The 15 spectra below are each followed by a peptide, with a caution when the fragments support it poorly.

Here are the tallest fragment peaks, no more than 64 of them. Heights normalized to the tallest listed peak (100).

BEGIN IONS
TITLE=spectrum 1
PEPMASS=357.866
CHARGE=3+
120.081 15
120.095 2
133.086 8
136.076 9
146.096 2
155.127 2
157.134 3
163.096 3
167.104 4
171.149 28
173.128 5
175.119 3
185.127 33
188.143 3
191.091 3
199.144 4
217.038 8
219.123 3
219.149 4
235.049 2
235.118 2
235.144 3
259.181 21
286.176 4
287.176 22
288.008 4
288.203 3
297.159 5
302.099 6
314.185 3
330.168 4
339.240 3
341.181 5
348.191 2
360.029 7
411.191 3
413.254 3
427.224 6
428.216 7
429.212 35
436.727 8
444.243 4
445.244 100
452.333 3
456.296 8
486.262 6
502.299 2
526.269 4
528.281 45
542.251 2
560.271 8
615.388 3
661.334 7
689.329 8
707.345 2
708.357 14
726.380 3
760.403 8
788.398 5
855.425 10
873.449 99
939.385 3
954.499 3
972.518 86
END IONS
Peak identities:
y1 +R[Label:13C(6)15N(4)]	185.127
y2 +Y	348.191
y3 +P	445.244
y4 +D	560.271
y5 +R[Label:13C(6)15N(4)]	726.380
y6 +F	873.449
y7 +V	972.518
b2 +VV	199.144
y3-NH3	428.216
y7-H2O	954.499
a2	171.149
int. FR[Label:13C(6)15N(4)]	314.185
int. VFR[Label:13C(6)15N(4)]	413.254
int. FR[Label:13C(6)15N(4)]D	429.212
int. FR[Label:13C(6)15N(4)]DP	526.269
int. VFR[Label:13C(6)15N(4)]D	528.281
imm F	120.081
imm Y	136.076
Plausible peptides:
* VVFR[Label:13C(6)15N(4)]DPYR[Label:13C(6)15N(4)] (confidence 99%)
Monoisotopic mass: 1070.5776 Da; Backbone bonds with an ion: 7 of 7; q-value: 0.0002; From protein: Large ribosomal subunit protein uL2 (RPL8, P62917); Species: Homo sapiens; Order not fixed by the main ion series: none

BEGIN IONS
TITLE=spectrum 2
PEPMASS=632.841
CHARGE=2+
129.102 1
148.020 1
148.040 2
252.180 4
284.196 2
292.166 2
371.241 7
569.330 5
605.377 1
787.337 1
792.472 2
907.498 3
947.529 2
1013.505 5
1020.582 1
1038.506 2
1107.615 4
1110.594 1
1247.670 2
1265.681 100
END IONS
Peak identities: none made
Plausible peptides: none found

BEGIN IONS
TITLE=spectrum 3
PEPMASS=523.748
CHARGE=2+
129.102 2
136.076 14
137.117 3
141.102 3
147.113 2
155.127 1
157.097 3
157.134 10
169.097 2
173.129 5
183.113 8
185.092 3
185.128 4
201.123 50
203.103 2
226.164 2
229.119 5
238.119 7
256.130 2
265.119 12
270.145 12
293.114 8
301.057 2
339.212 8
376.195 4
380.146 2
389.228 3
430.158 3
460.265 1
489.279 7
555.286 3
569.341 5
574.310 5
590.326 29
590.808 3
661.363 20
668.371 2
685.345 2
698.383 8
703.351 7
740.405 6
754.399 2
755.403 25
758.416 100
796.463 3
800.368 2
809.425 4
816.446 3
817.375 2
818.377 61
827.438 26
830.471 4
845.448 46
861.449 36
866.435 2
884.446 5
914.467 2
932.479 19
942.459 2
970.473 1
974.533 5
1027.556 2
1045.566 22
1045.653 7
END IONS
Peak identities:
y1 +K[Label:13C(6)15N(2)]	155.127
y2 +A	226.164
y3 +Y	389.228
y4 +A	460.265
y5 +N	574.310
y6 +E	703.351
y7 +D	818.377
b2 +DI	229.119
y1-H2O	137.117
y6-H2O	685.345
y7-H2O	800.368
a2	201.123
int. DENA	430.158
imm Y	136.076
Plausible peptides:
* DIDENAYAK[Label:13C(6)15N(2)] (confidence 99%)
Monoisotopic mass: 1045.4808 Da; Backbone bonds with an ion: 7 of 8; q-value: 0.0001; From protein: 26S proteasome non-ATPase regulatory subunit 2 (PSMD2, Q13200); Species: Homo sapiens; Order not fixed by the main ion series: D1-I2

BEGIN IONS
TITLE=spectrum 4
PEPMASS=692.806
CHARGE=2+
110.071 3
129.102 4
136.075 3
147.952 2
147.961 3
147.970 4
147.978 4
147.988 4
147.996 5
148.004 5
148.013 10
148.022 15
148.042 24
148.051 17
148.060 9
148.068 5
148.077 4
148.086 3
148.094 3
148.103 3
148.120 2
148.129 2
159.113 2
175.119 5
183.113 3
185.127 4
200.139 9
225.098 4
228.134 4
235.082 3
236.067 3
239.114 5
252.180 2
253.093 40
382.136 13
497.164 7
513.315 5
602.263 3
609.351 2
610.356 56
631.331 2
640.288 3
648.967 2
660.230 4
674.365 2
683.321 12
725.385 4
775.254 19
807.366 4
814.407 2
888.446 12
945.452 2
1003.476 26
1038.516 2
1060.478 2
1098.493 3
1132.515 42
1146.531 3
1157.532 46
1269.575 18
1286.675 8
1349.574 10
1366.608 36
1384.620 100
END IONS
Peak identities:
y1 +R[Label:13C(6)15N(4)]	185.127
y5	610.356
y6 +D	725.385
y7 +Y	888.446
y8 +D	1003.476
y9 +E	1132.515
y10 +H	1269.575
b2 +DH	253.093
b3 +E	382.136
b4 +D	497.164
b5 +Y	660.230
b6 +D	775.254
b2-H2O	235.082
a2	225.098
imm H	110.071
imm Y	136.075
Plausible peptides:
* DHEDYDPQTVR[Label:13C(6)15N(4)] (confidence 99%)
Monoisotopic mass: 1383.5930 Da; Backbone bonds with an ion: 7 of 10; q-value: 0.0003; Order not fixed by the main ion series: P7-V10

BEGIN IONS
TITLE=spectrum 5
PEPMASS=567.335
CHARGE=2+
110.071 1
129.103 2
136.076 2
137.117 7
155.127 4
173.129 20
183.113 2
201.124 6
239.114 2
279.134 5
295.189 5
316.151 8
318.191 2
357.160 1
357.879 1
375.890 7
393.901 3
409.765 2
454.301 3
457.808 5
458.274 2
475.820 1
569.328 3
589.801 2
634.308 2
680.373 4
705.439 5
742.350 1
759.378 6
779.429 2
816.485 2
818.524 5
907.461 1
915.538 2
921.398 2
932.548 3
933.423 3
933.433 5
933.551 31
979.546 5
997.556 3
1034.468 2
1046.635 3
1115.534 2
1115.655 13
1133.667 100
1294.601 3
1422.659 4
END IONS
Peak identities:
y1 +K[Label:13C(6)15N(2)]	155.127
y2 +Y	318.191
y3 +K[Label:13C(6)15N(2)]	454.301
y4 +D	569.328
y5 +K[Label:13C(6)15N(2)]	705.439
y6 +L	818.524
y6++	409.765
y7 +D	933.551
y8 +I	1046.635
b2 +SI	201.124
b3 +D	316.151
b6 +LK[Label:13C(6)15N(2)]D	680.373
b7 +K[Label:13C(6)15N(2)]	816.485
b8 +Y	979.546
y1-H2O	137.117
y7-H2O	915.538
y7-H2O++	458.274
b2-H2O	183.113
a2	173.129
precursor	1133.667
imm Y	136.076
Plausible peptides:
* SIDLK[Label:13C(6)15N(2)]DK[Label:13C(6)15N(2)]YK[Label:13C(6)15N(2)] (confidence 99%)
Monoisotopic mass: 1132.6554 Da; Backbone bonds with an ion: 8 of 8; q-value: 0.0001; From protein: 60 kDa heat shock protein, mitochondrial (HSPD1, P10809); Species: Homo sapiens; Order not fixed by the main ion series: none

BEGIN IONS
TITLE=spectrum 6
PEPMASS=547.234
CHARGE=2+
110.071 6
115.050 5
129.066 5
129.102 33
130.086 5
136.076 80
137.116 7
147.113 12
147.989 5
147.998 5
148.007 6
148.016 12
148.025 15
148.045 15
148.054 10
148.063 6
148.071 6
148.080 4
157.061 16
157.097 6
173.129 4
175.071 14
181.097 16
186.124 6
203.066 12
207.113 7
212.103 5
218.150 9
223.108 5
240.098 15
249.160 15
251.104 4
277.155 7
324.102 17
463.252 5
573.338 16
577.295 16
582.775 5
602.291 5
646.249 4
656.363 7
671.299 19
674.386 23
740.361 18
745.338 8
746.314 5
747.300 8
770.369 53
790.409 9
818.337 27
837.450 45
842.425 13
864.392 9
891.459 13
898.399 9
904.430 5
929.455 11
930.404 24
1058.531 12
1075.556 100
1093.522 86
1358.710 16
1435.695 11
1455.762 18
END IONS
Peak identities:
y5	671.299
y6 +V	770.369
y7 +C[Carbamidomethyl]	930.404
b2 +YC[Carbamidomethyl]	324.102
y1-H2O	137.116
imm Y	136.076
Plausible peptides:
* YC[Carbamidomethyl]VEEEEK[Label:13C(6)15N(2)] (confidence 50%)

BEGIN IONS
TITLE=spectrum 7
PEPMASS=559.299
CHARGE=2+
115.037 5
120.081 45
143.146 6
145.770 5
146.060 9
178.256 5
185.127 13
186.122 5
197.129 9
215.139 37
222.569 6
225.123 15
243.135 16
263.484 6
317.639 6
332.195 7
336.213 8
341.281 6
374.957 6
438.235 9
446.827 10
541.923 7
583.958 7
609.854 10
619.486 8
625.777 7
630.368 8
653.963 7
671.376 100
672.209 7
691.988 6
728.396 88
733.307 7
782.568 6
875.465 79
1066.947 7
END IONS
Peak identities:
y1 +R[Label:13C(6)15N(4)]	185.127
y2 +F	332.195
y5 +PEL	671.376
y6 +G	728.396
y7 +F	875.465
y7++	438.235
b2 +EL	243.135
b2-H2O	225.123
a2	215.139
imm F	120.081
Plausible peptides:
* ELFGPELFR[Label:13C(6)15N(4)] (confidence 99%)
Monoisotopic mass: 1116.5843 Da; Backbone bonds with an ion: 5 of 8; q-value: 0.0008; From protein: Replication factor C subunit 4 (RFC4, P35249); Species: Homo sapiens; Order not fixed by the main ion series: E1-L2, P5-L7

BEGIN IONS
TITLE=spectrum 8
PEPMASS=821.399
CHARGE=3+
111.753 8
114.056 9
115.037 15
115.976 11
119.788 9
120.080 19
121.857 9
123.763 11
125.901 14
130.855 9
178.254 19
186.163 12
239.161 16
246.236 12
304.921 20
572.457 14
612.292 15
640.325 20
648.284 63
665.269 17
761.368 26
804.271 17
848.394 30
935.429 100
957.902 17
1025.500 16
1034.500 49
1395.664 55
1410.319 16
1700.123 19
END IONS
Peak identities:
y6	648.284
y7 +L	761.368
y8 +S	848.394
y9 +S	935.429
y10 +V	1034.500
b12-H2O++	640.325
imm F	120.080
Plausible peptides:
* GSEK[Label:13C(6)15N(2)]PLEQTFATMVSSLGSGMMR[Label:13C(6)15N(4)] (confidence 60%)

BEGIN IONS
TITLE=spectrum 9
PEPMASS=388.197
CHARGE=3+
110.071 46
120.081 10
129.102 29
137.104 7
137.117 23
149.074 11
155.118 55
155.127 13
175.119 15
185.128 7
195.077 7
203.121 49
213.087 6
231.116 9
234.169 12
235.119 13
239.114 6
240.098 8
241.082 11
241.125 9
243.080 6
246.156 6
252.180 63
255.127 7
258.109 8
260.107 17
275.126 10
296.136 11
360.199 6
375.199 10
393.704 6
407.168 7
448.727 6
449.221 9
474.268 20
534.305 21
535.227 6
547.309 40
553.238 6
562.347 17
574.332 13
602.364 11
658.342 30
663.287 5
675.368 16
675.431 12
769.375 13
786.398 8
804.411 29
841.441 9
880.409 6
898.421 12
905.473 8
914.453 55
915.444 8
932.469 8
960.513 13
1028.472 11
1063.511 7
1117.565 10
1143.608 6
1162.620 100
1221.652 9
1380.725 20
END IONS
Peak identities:
y1 +K[Label:13C(6)15N(2)]	155.127
y2 +P	252.180
y5 +GTH	547.309
y6 +Q	675.368
y7 +E	804.411
y8 +Q	932.469
y9 +M	1063.511
b2 +VM	231.116
y1-H2O	137.117
y2-H2O	234.169
y6-NH3	658.342
y7-H2O	786.398
y7-H2O++	393.704
y8-H2O	914.453
y8-NH3	915.444
a2	203.121
int. GTH	296.136
imm H	110.071
Plausible peptides:
* VMQEQGTHPK[Label:13C(6)15N(2)] (confidence 99%)
Monoisotopic mass: 1161.5692 Da; Backbone bonds with an ion: 7 of 9; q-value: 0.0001; From protein: Myosin-9 (MYH9, P35579); Species: Homo sapiens; Order not fixed by the main ion series: G6-H8

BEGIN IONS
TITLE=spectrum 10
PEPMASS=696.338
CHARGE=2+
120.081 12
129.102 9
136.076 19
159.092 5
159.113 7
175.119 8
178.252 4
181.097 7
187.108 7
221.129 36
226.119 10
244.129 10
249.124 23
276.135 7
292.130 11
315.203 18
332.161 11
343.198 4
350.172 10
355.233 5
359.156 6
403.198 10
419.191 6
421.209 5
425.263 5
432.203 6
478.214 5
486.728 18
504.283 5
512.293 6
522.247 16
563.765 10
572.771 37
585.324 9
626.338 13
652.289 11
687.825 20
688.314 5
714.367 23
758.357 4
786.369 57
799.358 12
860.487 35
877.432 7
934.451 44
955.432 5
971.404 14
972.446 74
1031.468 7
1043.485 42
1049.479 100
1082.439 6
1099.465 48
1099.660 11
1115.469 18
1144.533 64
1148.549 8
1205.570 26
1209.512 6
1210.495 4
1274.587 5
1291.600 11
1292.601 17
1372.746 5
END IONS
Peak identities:
y3 +GIR[Label:13C(6)15N(4)]	355.233
y5 +TE	585.324
y6 +E	714.367
y7 +Y	877.432
y8 +G	934.451
y9 +D	1049.479
y10 +V	1148.549
y11 +G	1205.570
y12 +S	1292.601
b2 +VS	187.108
b3 +G	244.129
b4 +V	343.198
y9-H2O	1031.468
y12-H2O	1274.587
b3-H2O	226.119
a2	159.113
a4	315.203
precursor-NH3++	687.825
int. SGVD	359.156
imm Y	136.076
Plausible peptides:
* VSGVDGYETEGIR[Label:13C(6)15N(4)] (confidence 99%)
Monoisotopic mass: 1390.6604 Da; Backbone bonds with an ion: 9 of 12; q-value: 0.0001; From protein: DNA replication licensing factor MCM6 (MCM6, Q14566); Species: Homo sapiens; Order not fixed by the main ion series: T9-E10, G11-R13

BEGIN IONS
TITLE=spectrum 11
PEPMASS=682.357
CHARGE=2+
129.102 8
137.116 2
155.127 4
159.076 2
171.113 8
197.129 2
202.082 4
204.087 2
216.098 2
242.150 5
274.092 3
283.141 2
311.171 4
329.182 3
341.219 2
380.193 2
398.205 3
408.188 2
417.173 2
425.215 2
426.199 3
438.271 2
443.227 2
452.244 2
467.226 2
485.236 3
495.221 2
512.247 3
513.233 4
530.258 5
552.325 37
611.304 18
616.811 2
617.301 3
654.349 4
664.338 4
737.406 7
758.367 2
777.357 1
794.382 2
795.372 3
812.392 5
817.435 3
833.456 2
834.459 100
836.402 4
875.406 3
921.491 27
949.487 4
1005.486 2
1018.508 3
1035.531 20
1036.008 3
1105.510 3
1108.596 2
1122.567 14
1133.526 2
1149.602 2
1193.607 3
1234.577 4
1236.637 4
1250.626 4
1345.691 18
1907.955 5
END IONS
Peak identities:
y1 +K[Label:13C(6)15N(2)]	155.127
y5	552.325
y7 +GQ	737.406
y8 +P	834.459
y9 +S	921.491
y10 +N	1035.531
y11 +S	1122.567
y12 +A	1193.607
y13 +G	1250.626
b2 +LG	171.113
b3 +A	242.150
b4 +S	329.182
b5 +N	443.227
b6 +S	530.258
b9 +PGQ	812.392
y1-H2O	137.116
y8-NH3	817.435
y9-H2O++	452.244
y10-NH3	1018.508
y13-H2O++	616.811
y13-NH3++	617.301
b4-H2O	311.171
b5-H2O	425.215
b5-NH3	426.199
b6-H2O	512.247
b6-NH3	513.233
b9-H2O	794.382
b9-NH3	795.372
b11-H2O	1005.486
int. AS	159.076
int. SN	202.082
int. GAS	216.098
int. PGQ	283.141
int. PGQP	380.193
int. PNSV	398.205
Plausible peptides:
* LGASNSPGQPNSVK[Label:13C(6)15N(2)] (confidence 99%)
Monoisotopic mass: 1362.6983 Da; Backbone bonds with an ion: 9 of 13; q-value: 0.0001; From protein: RNA-binding protein 25 (RBM25, P49756); Species: Homo sapiens; Order not fixed by the main ion series: G8-Q9, P10-V13

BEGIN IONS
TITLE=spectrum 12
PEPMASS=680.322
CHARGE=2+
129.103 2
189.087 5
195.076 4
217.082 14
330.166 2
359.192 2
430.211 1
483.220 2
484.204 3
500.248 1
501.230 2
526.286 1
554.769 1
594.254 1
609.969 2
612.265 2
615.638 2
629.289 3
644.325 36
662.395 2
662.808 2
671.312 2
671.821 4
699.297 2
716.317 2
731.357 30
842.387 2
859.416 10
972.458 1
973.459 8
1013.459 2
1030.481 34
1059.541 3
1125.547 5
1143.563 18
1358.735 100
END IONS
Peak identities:
y3 +SSR[Label:13C(6)15N(4)]	359.192
y6 +PST	644.325
y7 +S	731.357
y8 +Q	859.416
y8++	430.211
y9 +N	973.459
y10 +G	1030.481
y11 +L	1143.563
b2 +SE	217.082
b3 +L	330.166
b5 +GN	501.230
b6 +Q	629.289
b7 +S	716.317
y8-NH3	842.387
y10-NH3	1013.459
y11-H2O	1125.547
b5-H2O	483.220
b5-NH3	484.204
b6-NH3	612.265
b7-NH3	699.297
a2	189.087
precursor-H2O++	671.312
Plausible peptides:
* SELGNQSPSTSSR[Label:13C(6)15N(4)] (confidence 99%)
Monoisotopic mass: 1358.6302 Da; Backbone bonds with an ion: 7 of 12; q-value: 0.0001; From protein: Torsin-1A-interacting protein 1 (TOR1AIP1, Q5JTV8); Species: Homo sapiens; Order not fixed by the main ion series: S1-E2, P8-T10, S11-R13

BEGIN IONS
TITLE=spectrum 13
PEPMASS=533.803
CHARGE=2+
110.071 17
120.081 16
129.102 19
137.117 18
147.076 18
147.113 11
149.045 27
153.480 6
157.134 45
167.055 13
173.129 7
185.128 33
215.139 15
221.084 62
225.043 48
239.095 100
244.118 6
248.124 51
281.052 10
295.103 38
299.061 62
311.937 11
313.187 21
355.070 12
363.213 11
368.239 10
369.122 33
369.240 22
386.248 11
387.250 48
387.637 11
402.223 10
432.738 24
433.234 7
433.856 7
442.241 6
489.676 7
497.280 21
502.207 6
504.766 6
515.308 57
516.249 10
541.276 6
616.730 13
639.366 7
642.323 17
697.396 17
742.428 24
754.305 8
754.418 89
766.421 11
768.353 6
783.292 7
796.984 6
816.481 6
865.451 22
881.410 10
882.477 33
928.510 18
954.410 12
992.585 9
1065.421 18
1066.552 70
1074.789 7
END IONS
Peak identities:
y5	497.280
y7 +SL	697.396
y8 +G	754.418
y9 +Q	882.477
b2 +AL	185.128
b3 +Q	313.187
y1-H2O	137.117
y9-NH3	865.451
y9-H2O++	432.738
a2	157.134
Plausible peptides:
* ALQGSLGGVEK[Label:13C(6)15N(2)] (confidence 70%)

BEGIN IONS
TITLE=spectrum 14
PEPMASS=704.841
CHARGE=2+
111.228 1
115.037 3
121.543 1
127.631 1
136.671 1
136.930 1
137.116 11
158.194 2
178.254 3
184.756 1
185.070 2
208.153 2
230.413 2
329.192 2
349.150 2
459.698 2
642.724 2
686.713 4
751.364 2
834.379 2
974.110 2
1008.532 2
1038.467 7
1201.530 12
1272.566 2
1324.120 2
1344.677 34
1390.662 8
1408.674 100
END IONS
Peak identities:
y3 +SSK[Label:13C(6)15N(2)]	329.192
y10	1038.467
y11 +Y	1201.530
y12 +A	1272.566
b2 +K[Label:13C(6)15N(2)]A	208.153
y1-H2O	137.116
precursor	1408.674
Plausible peptides:
* K[Label:13C(6)15N(2)]AYGGAYDVM[Oxidation]SSK[Label:13C(6)15N(2)] (confidence 90%)
Monoisotopic mass: 1407.6675 Da; Backbone bonds with an ion: 4 of 12; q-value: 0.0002; From protein: Propionyl-CoA carboxylase beta chain, mitochondrial (PCCB, P05166); Species: Homo sapiens; Order not fixed by the main ion series: G4-M10, S11-K13

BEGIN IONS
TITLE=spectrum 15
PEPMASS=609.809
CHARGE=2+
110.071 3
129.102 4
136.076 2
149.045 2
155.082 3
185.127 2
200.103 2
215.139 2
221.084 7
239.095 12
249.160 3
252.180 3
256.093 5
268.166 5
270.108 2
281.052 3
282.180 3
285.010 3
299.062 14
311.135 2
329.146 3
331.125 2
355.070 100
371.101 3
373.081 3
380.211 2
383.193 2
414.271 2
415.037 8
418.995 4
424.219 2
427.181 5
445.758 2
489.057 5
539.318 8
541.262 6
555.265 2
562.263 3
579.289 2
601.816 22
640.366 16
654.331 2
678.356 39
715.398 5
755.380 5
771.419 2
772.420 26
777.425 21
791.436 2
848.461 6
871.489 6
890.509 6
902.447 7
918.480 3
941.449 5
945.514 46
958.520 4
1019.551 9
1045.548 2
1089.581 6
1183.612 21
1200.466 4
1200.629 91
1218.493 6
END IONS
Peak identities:
y2 +PK[Label:13C(6)15N(2)]	252.180
y6	678.356
y7 +L	791.436
y8 +G	848.461
y9 +P	945.514
b6	541.262
b3-H2O	256.093
Plausible peptides:
* ASDPGLPAEEPK[Label:13C(6)15N(2)] (confidence 55%)

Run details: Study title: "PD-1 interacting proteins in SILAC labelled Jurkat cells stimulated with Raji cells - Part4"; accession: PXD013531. Origin (species): Homo sapiens. The study identifies proteins that interact with PD-1 in Jurkat T cells expressing Twin-Strep-tagged PD-1 after contact with SILAC heavy-labelled Raji B cells, expressing or lacking PD-L1, that present the superantigen SEE. Cells were analysed before stimulation and after 2 min of stimulation, in three independent replicates. Jurkat-PD-1-OST cells mixed with SILAC heavy (Lys8/Arg10) Raji cells plus SEE, lysed in n-dodecyl-β-maltoside, Strep-Tactin affinity purification, trypsin digestion; Orbitrap Fusion Lumos HCD data-dependent acquisition. Proteolytic enzyme: trypsin. Spectra were acquired on Orbitrap Fusion Lumos. Peaks come from MaxQuant's processed lists, in which most multiply charged fragments are given as 1+.